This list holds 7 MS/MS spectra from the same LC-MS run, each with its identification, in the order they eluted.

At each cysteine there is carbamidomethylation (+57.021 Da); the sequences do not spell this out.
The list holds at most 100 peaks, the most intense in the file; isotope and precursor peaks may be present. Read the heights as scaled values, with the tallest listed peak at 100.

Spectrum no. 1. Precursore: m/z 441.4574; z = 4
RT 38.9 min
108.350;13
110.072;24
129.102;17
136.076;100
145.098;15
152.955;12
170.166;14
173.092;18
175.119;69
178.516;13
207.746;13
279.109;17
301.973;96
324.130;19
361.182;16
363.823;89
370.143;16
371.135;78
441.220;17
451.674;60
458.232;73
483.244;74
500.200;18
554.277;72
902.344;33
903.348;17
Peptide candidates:
* HGEHDYYPPLANGHR | 99%
Molecular formula: C78H107N25O23 | Explained intensity: 50% | Backbone bonds with an ion: 7 of 14
Labelled peaks: immonium H 110.072, immonium Y 136.076, y1 175.119, b3 324.130, b6^2+ 370.143, b7^2+ 451.674, y4 483.244, b8^2+ 500.200, y5 554.277, b7 902.344, b7 isotope 903.348

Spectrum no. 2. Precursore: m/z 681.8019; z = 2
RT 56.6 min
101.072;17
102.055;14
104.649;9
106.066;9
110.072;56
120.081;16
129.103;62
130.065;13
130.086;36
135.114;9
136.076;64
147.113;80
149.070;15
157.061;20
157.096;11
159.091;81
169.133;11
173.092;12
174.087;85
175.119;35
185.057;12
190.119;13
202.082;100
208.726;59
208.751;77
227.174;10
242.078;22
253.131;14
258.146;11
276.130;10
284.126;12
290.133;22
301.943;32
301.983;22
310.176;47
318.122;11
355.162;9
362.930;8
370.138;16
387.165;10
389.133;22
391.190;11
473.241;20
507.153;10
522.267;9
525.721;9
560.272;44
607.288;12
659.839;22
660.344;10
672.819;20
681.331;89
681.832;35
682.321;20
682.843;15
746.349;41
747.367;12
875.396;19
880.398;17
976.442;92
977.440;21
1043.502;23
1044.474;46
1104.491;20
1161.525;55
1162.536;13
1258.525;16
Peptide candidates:
* NSGQTEWSYYK | 99%
Molecular formula: C61H83N15O21 | Explained intensity: 51% | Backbone bonds with an ion: 9 of 10
Labelled peaks: immonium Q 101.072, immonium E 102.055, y1-18 129.103, y1-17 130.086, immonium Y 136.076, y1 147.113, immonium W 159.091, a2 174.087, b2-17 185.057, b2 202.082, b3-17 242.078, y2 310.176, b4-17 370.138, b4 387.165, y3 473.241, y4 560.272, y5 746.349, y6 875.396, y7 976.442, y7 isotope 977.440, y8 1104.491, y9 1161.525, y9 isotope 1162.536

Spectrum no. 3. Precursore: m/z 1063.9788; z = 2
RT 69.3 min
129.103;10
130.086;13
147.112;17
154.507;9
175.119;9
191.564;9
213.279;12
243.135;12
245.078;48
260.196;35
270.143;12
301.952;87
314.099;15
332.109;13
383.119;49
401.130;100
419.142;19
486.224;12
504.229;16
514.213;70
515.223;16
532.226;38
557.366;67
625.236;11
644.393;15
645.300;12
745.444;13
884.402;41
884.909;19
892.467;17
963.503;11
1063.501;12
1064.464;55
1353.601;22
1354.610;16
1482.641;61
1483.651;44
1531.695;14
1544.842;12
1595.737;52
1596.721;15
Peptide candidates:
* DESSIIEDDCAM(+15.99)TSPTVIK | 99%
Molecular formula: C86H143N21O37S2 | Explained intensity: 65% | Backbone bonds with an ion: 13 of 18
Labelled peaks: y1-18 129.103, y1-17 130.086, y1 147.112, internal-IE 243.135, b2 245.078, y2 260.196, b3-18 314.099, b3 332.109, b4-18 401.130, b4 419.142, a5 504.229, b5-18 514.213, b5 532.226, y5 557.366, y6 644.393, b6 645.300, y7 745.444, y8 892.467, y9 963.503, y12 1353.601, y12 isotope 1354.610, y13 1482.641, y13 isotope 1483.651, y14 1595.737

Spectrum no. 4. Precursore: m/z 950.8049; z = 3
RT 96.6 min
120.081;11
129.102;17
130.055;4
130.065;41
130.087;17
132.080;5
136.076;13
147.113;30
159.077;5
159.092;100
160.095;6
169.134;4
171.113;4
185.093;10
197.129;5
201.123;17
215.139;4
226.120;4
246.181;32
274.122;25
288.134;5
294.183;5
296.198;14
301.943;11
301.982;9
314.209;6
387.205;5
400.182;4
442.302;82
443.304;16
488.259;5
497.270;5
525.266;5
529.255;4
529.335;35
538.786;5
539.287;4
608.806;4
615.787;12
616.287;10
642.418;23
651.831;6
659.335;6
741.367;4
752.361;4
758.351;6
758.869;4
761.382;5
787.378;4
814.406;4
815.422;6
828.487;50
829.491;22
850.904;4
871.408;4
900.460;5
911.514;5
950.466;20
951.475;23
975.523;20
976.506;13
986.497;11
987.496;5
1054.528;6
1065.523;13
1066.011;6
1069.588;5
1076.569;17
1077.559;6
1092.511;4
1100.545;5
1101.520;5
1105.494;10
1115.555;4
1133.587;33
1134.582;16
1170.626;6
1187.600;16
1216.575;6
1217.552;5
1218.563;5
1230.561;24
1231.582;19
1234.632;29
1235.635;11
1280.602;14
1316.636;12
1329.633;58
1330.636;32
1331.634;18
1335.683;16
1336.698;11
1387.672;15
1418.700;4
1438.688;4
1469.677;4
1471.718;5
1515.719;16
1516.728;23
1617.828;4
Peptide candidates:
* ISLSEFHTADEVWTTGTM(+15.99)GELSPVVK | 99%
Molecular formula: C126H196N30O43S | Explained intensity: 71% | Backbone bonds with an ion: 18 of 25
Labelled peaks: immonium F 120.081, y1-18 129.102, y1-17 130.087, y1 147.113, internal-TG 159.077, immonium W 159.092, immonium W isotope 160.095, internal-PV-28 169.134, internal-SP 185.093, internal-PV 197.129, b2 201.123, y2 246.181, internal-WT 288.134, b3-18 296.198, b3 314.209, internal-VWT 387.205, y4 442.302, y4 isotope 443.304, y9^2+ 488.259, y5 529.335, y10^2+ 538.786, y10^2+ isotope 539.287, y12-18^2+ 608.806, b11^2+ 615.787, b11^2+ isotope 616.287, y6 642.418, b6-18 659.335, b13^2+ 758.351, y14^2+ 761.382, b7 814.406, y8 828.487, y8 isotope 829.491, y9-64 911.514, y9 975.523, b9 986.497, b9 isotope 987.496, y11-64 1069.588, y10 1076.569, b10 1101.520, y11 1133.587, y11 isotope 1134.582, y22-18^2+ 1216.575, b11 1230.561, y12 1234.632, y12 isotope 1235.635, y24-18^2+ 1316.636, b12 1329.633, b12 isotope 1330.636, b12 2nd isotope 1331.634, y13 1335.683, y13 isotope 1336.698, b13 1515.719, b13 isotope 1516.728

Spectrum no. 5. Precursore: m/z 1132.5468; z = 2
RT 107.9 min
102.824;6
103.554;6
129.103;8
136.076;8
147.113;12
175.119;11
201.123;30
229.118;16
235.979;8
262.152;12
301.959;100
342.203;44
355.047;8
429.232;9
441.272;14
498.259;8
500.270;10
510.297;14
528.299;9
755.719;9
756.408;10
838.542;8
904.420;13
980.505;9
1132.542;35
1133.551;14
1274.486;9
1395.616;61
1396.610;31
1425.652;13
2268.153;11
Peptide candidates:
* DLIVSIDLPEEM(+15.99)SQSSLESR | 90%
Molecular formula: C94H158N24O38S | Explained intensity: 47% | Backbone bonds with an ion: 8 of 19
Labelled peaks: y1 175.119, a2 201.123, b2 229.118, y2 262.152, b3 342.203, internal-SIDL 429.232, b4 441.272, b5-18 510.297, b5 528.299, b7 756.408, y12 1395.616, y12 isotope 1396.610

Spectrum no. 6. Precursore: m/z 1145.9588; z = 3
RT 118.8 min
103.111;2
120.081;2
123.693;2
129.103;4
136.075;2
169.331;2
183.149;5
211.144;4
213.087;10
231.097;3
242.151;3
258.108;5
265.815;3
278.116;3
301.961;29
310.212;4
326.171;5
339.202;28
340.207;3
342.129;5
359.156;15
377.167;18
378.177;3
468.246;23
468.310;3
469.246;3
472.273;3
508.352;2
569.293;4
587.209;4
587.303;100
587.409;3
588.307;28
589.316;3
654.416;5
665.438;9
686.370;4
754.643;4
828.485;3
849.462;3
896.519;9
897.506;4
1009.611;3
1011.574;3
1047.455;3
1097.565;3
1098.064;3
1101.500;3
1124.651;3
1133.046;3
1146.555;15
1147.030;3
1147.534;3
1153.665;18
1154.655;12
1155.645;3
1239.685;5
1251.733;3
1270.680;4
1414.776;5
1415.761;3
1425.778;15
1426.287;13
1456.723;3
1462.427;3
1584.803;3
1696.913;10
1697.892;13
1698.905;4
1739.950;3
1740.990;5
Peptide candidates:
* KLTPTLLEDIDESQLPDIYGGKLPLVPIQET | 90%
Molecular formula: C156H255N35O51 | Explained intensity: 60% | Backbone bonds with an ion: 12 of 30
Labelled peaks: immonium Y 136.075, internal-LP-28 183.149, internal-LP 211.144, internal-PD 213.087, y2-18 231.097, internal-QL 242.151, internal-QE 258.108, internal-YGG 278.116, internal-PLV 310.212, internal-LPD 326.171, internal-QLP 339.202, internal-QLP isotope 340.207, y3-18 359.156, y3 377.167, internal-PIQE 468.246, internal-PIQE isotope 469.246, y5-18 569.293, y5 587.303, y5 isotope 588.307, y5 2nd isotope 589.316, b6 654.416, y6 686.370, y8 896.519, y9 1009.611, b9 1011.574, b10 1124.651, b11 1239.685, y12 1251.733, b23^2+ 1270.680, y13 1414.776, b15 1696.913, y16 1739.950

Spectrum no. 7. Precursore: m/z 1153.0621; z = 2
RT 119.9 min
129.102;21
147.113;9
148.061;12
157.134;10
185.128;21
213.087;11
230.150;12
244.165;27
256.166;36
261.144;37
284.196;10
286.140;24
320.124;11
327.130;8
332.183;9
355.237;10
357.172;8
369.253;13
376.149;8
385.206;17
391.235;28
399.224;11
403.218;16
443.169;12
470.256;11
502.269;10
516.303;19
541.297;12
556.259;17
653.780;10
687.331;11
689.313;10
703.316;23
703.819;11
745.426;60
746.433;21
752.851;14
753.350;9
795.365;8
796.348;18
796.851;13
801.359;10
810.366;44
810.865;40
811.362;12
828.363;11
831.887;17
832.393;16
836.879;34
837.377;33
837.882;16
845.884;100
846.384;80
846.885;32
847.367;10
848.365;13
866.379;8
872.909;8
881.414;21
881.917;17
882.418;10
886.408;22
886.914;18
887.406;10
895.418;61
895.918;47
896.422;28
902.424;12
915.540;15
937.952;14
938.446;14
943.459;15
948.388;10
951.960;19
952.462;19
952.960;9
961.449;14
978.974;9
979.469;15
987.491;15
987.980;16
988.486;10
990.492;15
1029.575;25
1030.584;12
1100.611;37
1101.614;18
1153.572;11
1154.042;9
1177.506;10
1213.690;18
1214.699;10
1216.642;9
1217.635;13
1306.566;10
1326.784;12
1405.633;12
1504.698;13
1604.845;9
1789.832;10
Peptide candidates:
* TKDLGGDCTTQEVVDAVIAALE | 99%
Molecular formula: C96H161N25O38S | Explained intensity: 56% | Backbone bonds with an ion: 14 of 21
Labelled peaks: y1 148.061, b2 230.150, internal-IAA 256.166, y2 261.144, internal-AVI 284.196, internal-DLG 286.140, y3 332.183, internal-AVIA 355.237, y4-18 385.206, internal-DAVI 399.224, y4 403.218, y5 516.303, b12^2+ 653.780, b7 687.331, b13^2+ 703.316, b13^2+ isotope 703.819, b14^2+ 752.851, b14^2+ isotope 753.350, b15-18^2+ 801.359, b15^2+ 810.366, b15^2+ isotope 810.865, b15^2+ 2nd isotope 811.362, b16-18^2+ 836.879, b16-18^2+ isotope 837.377, b16-18^2+ 2nd isotope 837.882, b16^2+ 845.884, b16^2+ isotope 846.384, b16^2+ 2nd isotope 846.885, b8 847.367, b17-18^2+ 886.408, b17-18^2+ isotope 886.914, b17^2+ 895.418, b17^2+ isotope 895.918, b17^2+ 2nd isotope 896.422, b18^2+ 951.960, b18^2+ isotope 952.462, b18^2+ 2nd isotope 952.960, b19-17^2+ 978.974, b19-17^2+ isotope 979.469, b19^2+ 987.491, b11 1177.506, b12 1306.566, b13 1405.633, b14 1504.698, b17 1789.832

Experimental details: Organism(s): Arabidopsis thaliana. The digestion used trypsin. The mass spectrometer used was Q Exactive HF, with HCD as the fragmentation method.